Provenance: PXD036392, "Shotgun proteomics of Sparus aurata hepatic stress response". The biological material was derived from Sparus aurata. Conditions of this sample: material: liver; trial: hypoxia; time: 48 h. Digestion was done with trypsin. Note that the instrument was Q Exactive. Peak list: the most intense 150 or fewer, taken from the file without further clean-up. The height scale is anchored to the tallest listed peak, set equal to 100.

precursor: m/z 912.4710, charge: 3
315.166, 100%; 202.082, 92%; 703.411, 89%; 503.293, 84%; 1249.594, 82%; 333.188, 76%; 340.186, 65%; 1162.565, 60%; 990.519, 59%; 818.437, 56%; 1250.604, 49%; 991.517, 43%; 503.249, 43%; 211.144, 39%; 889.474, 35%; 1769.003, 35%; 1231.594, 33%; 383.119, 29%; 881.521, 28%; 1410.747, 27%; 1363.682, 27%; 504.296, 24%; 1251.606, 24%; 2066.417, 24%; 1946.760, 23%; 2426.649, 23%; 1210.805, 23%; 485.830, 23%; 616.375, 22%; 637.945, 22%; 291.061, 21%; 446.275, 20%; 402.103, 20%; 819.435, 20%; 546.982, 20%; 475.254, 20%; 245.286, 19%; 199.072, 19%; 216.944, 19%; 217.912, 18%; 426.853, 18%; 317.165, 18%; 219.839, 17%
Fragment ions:
m/z 333.19: y3+
m/z 446.28: y4+
m/z 503.29: y5+
m/z 616.38: y6+
m/z 703.41: y7+
m/z 818.44: y8+
m/z 889.47: y9+
m/z 990.52: y10+
m/z 1162.57: y12+
m/z 1249.59: y13+
m/z 202.08: b2+
m/z 315.17: b3+
m/z 1231.59: y13-H2O+
m/z 211.14: int. IP
m/z 340.19: int. PLE
m/z 503.25: int. PLEY
m/z 504.30: y5+ 13C
m/z 819.44: y8+ 13C
m/z 991.52: y10+ 13C
m/z 1250.60: y13+ 13C
m/z 1251.61: y13+ 13C2
Best match: SNLVGMGVIPLEYLSGDTADSLGLTGR, probability 0.90
Chemical formula: C118H195N31O41S; Monoisotopic mass: 2734.3847 Da; Precursor mass error: +2.3 ppm; Share of listed intensity explained: 69%; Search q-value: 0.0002; Protein: Cytoplasmic aconitate hydratase (ACO1, A0A671UBX0); Species: Sparus aurata; Stretches of unproven order: S1-N2, V4-L14, G16-D17, T25-R27